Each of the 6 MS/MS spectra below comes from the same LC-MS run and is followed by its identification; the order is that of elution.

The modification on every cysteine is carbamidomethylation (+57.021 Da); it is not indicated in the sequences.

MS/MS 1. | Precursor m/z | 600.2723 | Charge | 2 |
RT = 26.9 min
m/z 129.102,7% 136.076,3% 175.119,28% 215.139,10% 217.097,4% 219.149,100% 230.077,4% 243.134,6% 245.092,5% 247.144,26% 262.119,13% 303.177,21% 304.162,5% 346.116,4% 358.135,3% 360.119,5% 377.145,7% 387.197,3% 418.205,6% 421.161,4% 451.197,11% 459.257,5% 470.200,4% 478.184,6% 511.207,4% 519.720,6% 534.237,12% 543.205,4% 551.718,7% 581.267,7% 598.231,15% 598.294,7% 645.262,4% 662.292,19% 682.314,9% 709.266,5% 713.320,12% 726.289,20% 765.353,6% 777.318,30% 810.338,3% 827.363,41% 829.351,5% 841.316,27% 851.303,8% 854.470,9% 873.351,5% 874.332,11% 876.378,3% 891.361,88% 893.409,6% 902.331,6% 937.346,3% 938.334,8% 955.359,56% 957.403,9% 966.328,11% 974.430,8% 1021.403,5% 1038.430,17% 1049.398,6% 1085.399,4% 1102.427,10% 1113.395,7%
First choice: LEQM(ox)TYDQR
How sure: 0.90
Competing matches: none
Mods: oxidation on M4 | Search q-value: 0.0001 | Residues whose order the peaks leave open: L1-E2
Explained peaks:
m/z 129.102,7%(unknown) 136.076,3%(immonium Y) 175.119,28%(y1+) 215.139,10%(a2+) 217.097,4%(unknown) 219.149,100%(unknown) 230.077,4%(unknown) 243.134,6%(b2+) 245.092,5%(unknown) 247.144,26%(unknown) 262.119,13%(unknown) 303.177,21%(y2+) 304.162,5%(unknown) 346.116,4%(unknown) 358.135,3%(unknown) 360.119,5%(unknown) 377.145,7%(unknown) 387.197,3%(unknown) 418.205,6%(y3+) 421.161,4%(unknown) 451.197,11%(unknown) 459.257,5%(unknown) 470.200,4%(y7-H2O++) 478.184,6%(unknown) 511.207,4%(unknown) 519.720,6%(unknown) 534.237,12%(unknown) 543.205,4%(unknown) 551.718,7%(unknown) 581.267,7%(y4+) 598.231,15%(unknown) 598.294,7%(unknown) 645.262,4%(unknown) 662.292,19%(unknown) 682.314,9%(y5+) 709.266,5%(unknown) 713.320,12%(unknown) 726.289,20%(unknown) 765.353,6%(y6-CH4SO+) 777.318,30%(unknown) 810.338,3%(unknown) 827.363,41%(unknown) 829.351,5%(y6+) 841.316,27%(unknown) 851.303,8%(unknown) 854.470,9%(unknown) 873.351,5%(unknown) 874.332,11%(unknown) 876.378,3%(unknown) 891.361,88%(unknown) 893.409,6%(y7-CH4SO+) 902.331,6%(unknown) 937.346,3%(unknown) 938.334,8%(unknown) 955.359,56%(unknown) 957.403,9%(y7+) 966.328,11%(unknown) 974.430,8%(unknown) 1021.403,5%(unknown) 1038.430,17%(unknown) 1049.398,6%(unknown) 1085.399,4%(unknown) 1102.427,10%(unknown) 1113.395,7%(unknown)
Probably mixed in: VFNDQM(ox)M(ox)ER/2 at m/z 601.25, with b2+ 247.144, y2+ 304.162, y3+ 451.197, y4+ 598.231, y5+ 726.289, y6+ 841.316, y7+ 955.359, y8+ 1102.427

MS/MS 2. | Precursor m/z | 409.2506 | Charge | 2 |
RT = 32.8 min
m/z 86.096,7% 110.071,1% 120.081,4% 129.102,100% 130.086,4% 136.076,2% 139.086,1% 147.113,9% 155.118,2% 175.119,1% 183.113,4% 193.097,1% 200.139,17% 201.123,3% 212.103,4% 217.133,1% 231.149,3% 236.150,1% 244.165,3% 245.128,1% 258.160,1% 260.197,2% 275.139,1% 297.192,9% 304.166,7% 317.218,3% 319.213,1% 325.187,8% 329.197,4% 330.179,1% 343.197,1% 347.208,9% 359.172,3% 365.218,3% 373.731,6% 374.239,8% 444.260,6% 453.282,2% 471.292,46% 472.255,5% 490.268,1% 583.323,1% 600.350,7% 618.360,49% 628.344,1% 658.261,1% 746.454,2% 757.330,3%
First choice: AKFPGGIK
How sure: 0.99
Competing matches: none
Mods: none | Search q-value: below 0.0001 | Residues whose order the peaks leave open: none
Explained peaks:
m/z 86.096,7%(immonium L/I) 110.071,1%(unknown) 120.081,4%(immonium F) 129.102,100%(y1-H2O+) 130.086,4%(y1-NH3+) 136.076,2%(unknown) 139.086,1%(unknown) 147.113,9%(y1+) 155.118,2%(unknown) 175.119,1%(unknown) 183.113,4%(b2-NH3+) 193.097,1%(unknown) 200.139,17%(b2+) 201.123,3%(unknown) 212.103,4%(internal PGG) 217.133,1%(internal FP-CO) 231.149,3%(unknown) 236.150,1%(y5++) 244.165,3%(unknown) 245.128,1%(internal FP) 258.160,1%(unknown) 260.197,2%(y2+) 275.139,1%(unknown) 297.192,9%(unknown) 304.166,7%(unknown) 317.218,3%(y3+) 319.213,1%(a3+) 325.187,8%(internal PGGI) 329.197,4%(b3-H2O+) 330.179,1%(b3-NH3+) 343.197,1%(unknown) 347.208,9%(b3+) 359.172,3%(internal FPGG) 365.218,3%(y7-NH3++) 373.731,6%(y7++) 374.239,8%(y4+) 444.260,6%(b4+) 453.282,2%(unknown) 471.292,46%(y5+) 472.255,5%(unknown) 490.268,1%(unknown) 583.323,1%(unknown) 600.350,7%(unknown) 618.360,49%(y6+) 628.344,1%(unknown) 658.261,1%(unknown) 746.454,2%(y7+) 757.330,3%(unknown)

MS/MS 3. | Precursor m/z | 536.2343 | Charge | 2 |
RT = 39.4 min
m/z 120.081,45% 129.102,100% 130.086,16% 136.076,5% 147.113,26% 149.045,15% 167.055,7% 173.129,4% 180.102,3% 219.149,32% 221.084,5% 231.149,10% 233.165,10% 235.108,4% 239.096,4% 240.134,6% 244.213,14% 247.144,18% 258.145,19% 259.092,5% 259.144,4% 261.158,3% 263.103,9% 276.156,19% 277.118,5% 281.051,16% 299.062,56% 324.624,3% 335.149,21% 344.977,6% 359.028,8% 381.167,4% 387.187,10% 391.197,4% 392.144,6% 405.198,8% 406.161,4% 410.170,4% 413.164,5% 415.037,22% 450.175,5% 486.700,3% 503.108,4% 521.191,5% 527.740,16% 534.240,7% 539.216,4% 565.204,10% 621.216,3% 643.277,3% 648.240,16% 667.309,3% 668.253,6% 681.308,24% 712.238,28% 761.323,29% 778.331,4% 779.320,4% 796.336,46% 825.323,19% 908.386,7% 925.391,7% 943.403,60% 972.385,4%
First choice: VFIM(ox)DDCR
How sure: 0.99
Competing matches: none
Mods: oxidation on M4 | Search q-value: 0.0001 | Residues whose order the peaks leave open: C7-R8
Explained peaks:
m/z 120.081,45%(immonium F) 129.102,100%(unknown) 130.086,16%(unknown) 136.076,5%(unknown) 147.113,26%(unknown) 149.045,15%(unknown) 167.055,7%(unknown) 173.129,4%(unknown) 180.102,3%(unknown) 219.149,32%(a2+) 221.084,5%(unknown) 231.149,10%(unknown) 233.165,10%(unknown) 235.108,4%(unknown) 239.096,4%(unknown) 240.134,6%(unknown) 244.213,14%(unknown) 247.144,18%(b2+) 258.145,19%(unknown) 259.092,5%(unknown) 259.144,4%(unknown) 261.158,3%(unknown) 263.103,9%(unknown) 276.156,19%(unknown) 277.118,5%(unknown) 281.051,16%(unknown) 299.062,56%(unknown) 324.624,3%(unknown) 335.149,21%(y2+) 344.977,6%(unknown) 359.028,8%(unknown) 381.167,4%(y6-CH4SO++) 387.187,10%(unknown) 391.197,4%(unknown) 392.144,6%(unknown) 405.198,8%(unknown) 406.161,4%(unknown) 410.170,4%(unknown) 413.164,5%(y6++) 415.037,22%(unknown) 450.175,5%(y3+) 486.700,3%(y7++) 503.108,4%(unknown) 521.191,5%(unknown) 527.740,16%(unknown) 534.240,7%(unknown) 539.216,4%(unknown) 565.204,10%(y4+) 621.216,3%(unknown) 643.277,3%(unknown) 648.240,16%(y5-CH4SO+) 667.309,3%(unknown) 668.253,6%(unknown) 681.308,24%(unknown) 712.238,28%(y5+) 761.323,29%(y6-CH4SO+) 778.331,4%(unknown) 779.320,4%(unknown) 796.336,46%(unknown) 825.323,19%(y6+) 908.386,7%(y7-CH4SO+) 925.391,7%(unknown) 943.403,60%(unknown) 972.385,4%(y7+)
Probably mixed in: KFDFEEEK/2 at m/z 536.25, with y1+ 147.113, y2+ 276.156, b3+ 391.197, y3+ 405.198, y4+ 534.240, b5+ 667.309, y5+ 681.308, y6+ 796.336, b7+ 925.391, y7+ 943.403

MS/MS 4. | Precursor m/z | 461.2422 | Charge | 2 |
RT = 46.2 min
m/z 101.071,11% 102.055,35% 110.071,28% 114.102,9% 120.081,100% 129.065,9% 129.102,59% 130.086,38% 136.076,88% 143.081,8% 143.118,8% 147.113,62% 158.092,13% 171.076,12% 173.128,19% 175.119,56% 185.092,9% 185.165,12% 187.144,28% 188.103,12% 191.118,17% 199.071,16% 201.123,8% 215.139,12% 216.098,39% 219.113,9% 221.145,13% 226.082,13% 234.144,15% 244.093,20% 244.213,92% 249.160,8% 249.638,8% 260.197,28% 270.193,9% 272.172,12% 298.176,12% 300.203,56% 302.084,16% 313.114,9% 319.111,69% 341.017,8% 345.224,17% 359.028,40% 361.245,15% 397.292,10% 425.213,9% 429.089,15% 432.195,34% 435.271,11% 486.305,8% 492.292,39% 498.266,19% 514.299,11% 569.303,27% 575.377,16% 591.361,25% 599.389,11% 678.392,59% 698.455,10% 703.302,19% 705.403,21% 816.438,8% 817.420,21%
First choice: NESVFAVR
How sure: 0.99
Competing matches: none
Mods: none | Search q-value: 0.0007 | Residues whose order the peaks leave open: N1-E2, A6-V7
Explained peaks:
m/z 101.071,11%(unknown) 102.055,35%(immonium E) 110.071,28%(unknown) 114.102,9%(unknown) 120.081,100%(immonium F) 129.065,9%(unknown) 129.102,59%(unknown) 130.086,38%(unknown) 136.076,88%(unknown) 143.081,8%(unknown) 143.118,8%(unknown) 147.113,62%(unknown) 158.092,13%(y1-NH3+) 171.076,12%(unknown) 173.128,19%(unknown) 175.119,56%(y1+) 185.092,9%(unknown) 185.165,12%(unknown) 187.144,28%(unknown) 188.103,12%(unknown) 191.118,17%(unknown) 199.071,16%(unknown) 201.123,8%(unknown) 215.139,12%(unknown) 216.098,39%(a2+) 219.113,9%(unknown) 221.145,13%(unknown) 226.082,13%(b2-H2O+) 234.144,15%(unknown) 244.093,20%(b2+) 244.213,92%(unknown) 249.160,8%(unknown) 249.638,8%(unknown) 260.197,28%(unknown) 270.193,9%(unknown) 272.172,12%(unknown) 298.176,12%(unknown) 300.203,56%(unknown) 302.084,16%(unknown) 313.114,9%(b3-H2O+) 319.111,69%(unknown) 341.017,8%(unknown) 345.224,17%(y3+) 359.028,40%(unknown) 361.245,15%(unknown) 397.292,10%(unknown) 425.213,9%(unknown) 429.089,15%(unknown) 432.195,34%(unknown) 435.271,11%(unknown) 486.305,8%(unknown) 492.292,39%(y4+) 498.266,19%(unknown) 514.299,11%(unknown) 569.303,27%(unknown) 575.377,16%(unknown) 591.361,25%(y5+) 599.389,11%(unknown) 678.392,59%(y6+) 698.455,10%(unknown) 703.302,19%(unknown) 705.403,21%(unknown) 816.438,8%(unknown) 817.420,21%(unknown)

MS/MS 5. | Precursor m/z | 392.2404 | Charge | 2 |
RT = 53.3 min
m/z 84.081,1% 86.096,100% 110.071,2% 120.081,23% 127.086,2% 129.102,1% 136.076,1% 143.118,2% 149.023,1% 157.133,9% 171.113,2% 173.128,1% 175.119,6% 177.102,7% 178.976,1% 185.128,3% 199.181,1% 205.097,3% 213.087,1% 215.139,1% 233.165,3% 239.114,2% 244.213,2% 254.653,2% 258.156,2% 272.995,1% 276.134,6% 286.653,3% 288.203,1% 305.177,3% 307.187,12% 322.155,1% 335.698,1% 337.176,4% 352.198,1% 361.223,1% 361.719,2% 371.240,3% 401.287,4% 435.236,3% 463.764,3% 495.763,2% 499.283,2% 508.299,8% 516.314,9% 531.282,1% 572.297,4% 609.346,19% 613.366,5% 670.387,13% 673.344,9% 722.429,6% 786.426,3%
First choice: LGPDILR
How sure: 0.99
Competing matches: none
Mods: none | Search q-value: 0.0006 | Residues whose order the peaks leave open: none
Explained peaks:
m/z 84.081,1%(unknown) 86.096,100%(immonium L/I) 110.071,2%(unknown) 120.081,23%(unknown) 127.086,2%(unknown) 129.102,1%(unknown) 136.076,1%(unknown) 143.118,2%(a2+) 149.023,1%(unknown) 157.133,9%(unknown) 171.113,2%(b2+) 173.128,1%(unknown) 175.119,6%(y1+) 177.102,7%(unknown) 178.976,1%(unknown) 185.128,3%(unknown) 199.181,1%(unknown) 205.097,3%(unknown) 213.087,1%(internal PD) 215.139,1%(unknown) 233.165,3%(unknown) 239.114,2%(unknown) 244.213,2%(unknown) 254.653,2%(unknown) 258.156,2%(unknown) 272.995,1%(unknown) 276.134,6%(unknown) 286.653,3%(unknown) 288.203,1%(y2+) 305.177,3%(unknown) 307.187,12%(y5++) 322.155,1%(unknown) 335.698,1%(y6++) 337.176,4%(unknown) 352.198,1%(unknown) 361.223,1%(unknown) 361.719,2%(unknown) 371.240,3%(unknown) 401.287,4%(y3+) 435.236,3%(unknown) 463.764,3%(unknown) 495.763,2%(unknown) 499.283,2%(y4-NH3+) 508.299,8%(unknown) 516.314,9%(y4+) 531.282,1%(unknown) 572.297,4%(unknown) 609.346,19%(unknown) 613.366,5%(y5+) 670.387,13%(y6+) 673.344,9%(unknown) 722.429,6%(unknown) 786.426,3%(unknown)
Probably mixed in: IAGFITHLM(ox)R/3 at m/z 392.22, with b2+ 185.128, y2+ 322.155, y3+ 435.236, y4+ 572.297, y5+ 673.344, y6+ 786.426

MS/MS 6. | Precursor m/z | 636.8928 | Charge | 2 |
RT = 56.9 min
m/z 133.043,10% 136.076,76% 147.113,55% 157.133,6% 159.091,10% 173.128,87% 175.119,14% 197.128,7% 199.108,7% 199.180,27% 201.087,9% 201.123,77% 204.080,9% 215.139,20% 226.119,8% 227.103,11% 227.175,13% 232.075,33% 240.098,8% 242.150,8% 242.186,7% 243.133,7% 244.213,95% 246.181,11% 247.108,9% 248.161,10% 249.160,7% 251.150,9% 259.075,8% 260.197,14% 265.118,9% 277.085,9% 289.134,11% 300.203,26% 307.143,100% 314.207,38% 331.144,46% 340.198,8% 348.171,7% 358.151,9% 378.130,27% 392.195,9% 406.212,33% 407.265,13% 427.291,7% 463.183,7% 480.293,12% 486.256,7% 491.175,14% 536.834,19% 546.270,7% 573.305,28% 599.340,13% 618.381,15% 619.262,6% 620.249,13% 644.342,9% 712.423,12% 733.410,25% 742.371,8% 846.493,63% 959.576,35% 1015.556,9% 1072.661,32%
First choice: SILIIDKEITK
How sure: 0.99
Competing matches: none
Mods: none | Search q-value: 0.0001 | Residues whose order the peaks leave open: S1-I2, K7-I9
Explained peaks:
m/z 133.043,10%(unknown) 136.076,76%(unknown) 147.113,55%(y1+) 157.133,6%(unknown) 159.091,10%(unknown) 173.128,87%(a2+) 175.119,14%(unknown) 197.128,7%(unknown) 199.108,7%(unknown) 199.180,27%(unknown) 201.087,9%(unknown) 201.123,77%(b2+) 204.080,9%(unknown) 215.139,20%(unknown) 226.119,8%(unknown) 227.103,11%(unknown) 227.175,13%(unknown) 232.075,33%(unknown) 240.098,8%(unknown) 242.150,8%(unknown) 242.186,7%(unknown) 243.133,7%(unknown) 244.213,95%(unknown) 246.181,11%(unknown) 247.108,9%(unknown) 248.161,10%(y2+) 249.160,7%(unknown) 251.150,9%(unknown) 259.075,8%(unknown) 260.197,14%(unknown) 265.118,9%(unknown) 277.085,9%(unknown) 289.134,11%(unknown) 300.203,26%(unknown) 307.143,100%(unknown) 314.207,38%(b3+) 331.144,46%(unknown) 340.198,8%(unknown) 348.171,7%(unknown) 358.151,9%(unknown) 378.130,27%(unknown) 392.195,9%(unknown) 406.212,33%(unknown) 407.265,13%(unknown) 427.291,7%(b4+) 463.183,7%(unknown) 480.293,12%(y8++) 486.256,7%(internal IDKE) 491.175,14%(unknown) 536.834,19%(y9++) 546.270,7%(unknown) 573.305,28%(unknown) 599.340,13%(unknown) 618.381,15%(y5+) 619.262,6%(unknown) 620.249,13%(unknown) 644.342,9%(unknown) 712.423,12%(unknown) 733.410,25%(y6+) 742.371,8%(unknown) 846.493,63%(y7+) 959.576,35%(y8+) 1015.556,9%(unknown) 1072.661,32%(y9+)

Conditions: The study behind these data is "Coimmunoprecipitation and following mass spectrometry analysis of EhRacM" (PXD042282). The sample material stems from Entamoeba histolytica HM-1:IMSS. Sample details: strain: HM-1:IMSS; material: trophozoites; genotype: empty vector (pEhEx-HA mock); treatment: DSP crosslinking; medium: BIS medium; extract: anti-HA co-immunoprecipitation eluate. The peptides result from digestion with trypsin. The experiment used Orbitrap Fusion Lumos as its mass spectrometer.